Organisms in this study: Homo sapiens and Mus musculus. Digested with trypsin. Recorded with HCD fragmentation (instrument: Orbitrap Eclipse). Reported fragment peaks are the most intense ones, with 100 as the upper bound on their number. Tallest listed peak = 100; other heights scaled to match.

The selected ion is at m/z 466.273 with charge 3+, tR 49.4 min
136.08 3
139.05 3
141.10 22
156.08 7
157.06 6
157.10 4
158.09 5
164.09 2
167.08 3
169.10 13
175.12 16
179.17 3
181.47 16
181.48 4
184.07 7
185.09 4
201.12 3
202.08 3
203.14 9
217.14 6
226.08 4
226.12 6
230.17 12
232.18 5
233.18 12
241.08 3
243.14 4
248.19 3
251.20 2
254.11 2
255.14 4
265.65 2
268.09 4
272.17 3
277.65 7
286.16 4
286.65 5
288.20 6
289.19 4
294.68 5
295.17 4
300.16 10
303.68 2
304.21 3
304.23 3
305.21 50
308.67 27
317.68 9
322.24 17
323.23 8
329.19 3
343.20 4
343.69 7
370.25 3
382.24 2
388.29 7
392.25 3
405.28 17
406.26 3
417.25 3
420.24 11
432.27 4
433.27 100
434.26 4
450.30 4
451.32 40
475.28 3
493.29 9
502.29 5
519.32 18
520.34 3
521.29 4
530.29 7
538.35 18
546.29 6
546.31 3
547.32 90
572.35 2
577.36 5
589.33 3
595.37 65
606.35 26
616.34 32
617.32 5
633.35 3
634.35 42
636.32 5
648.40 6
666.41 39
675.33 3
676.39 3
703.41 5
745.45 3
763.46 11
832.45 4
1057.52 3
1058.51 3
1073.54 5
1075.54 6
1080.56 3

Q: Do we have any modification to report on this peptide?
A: Yes: a TMTpro tag on the N-terminus and a TMTpro tag on K8.

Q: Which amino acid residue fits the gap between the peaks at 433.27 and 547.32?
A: Measured gap 114.05 versus residue mass 114.04: a match to asparagine (N).

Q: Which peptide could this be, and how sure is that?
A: [TMTpro]-QNSPAGSK[TMTpro] (99%)

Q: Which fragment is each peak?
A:
ion	m/z
y1	451.32
y2	538.35
y3	595.37
y4	666.41
y5	763.46
y5^2	382.24
b1	433.27
b2	547.32
b3	634.35
y2-H2O	520.34
y3-H2O	577.36
y3-H2O^2	289.19
y4-H2O	648.40
y5-H2O	745.45
b2-NH3	530.29
b3-H2O	616.34
b3-NH3	617.32
a1	405.28
a2	519.32
a3	606.35
int. PA-CO	141.10
int. SP-CO	157.10
int. SP-H2O	167.08
int. PA	169.10
int. NS-H2O	184.07
int. SP	185.09
int. NS	202.08
int. PAG	226.12
whole tag	305.21

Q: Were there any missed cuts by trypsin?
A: Missed sites: 0.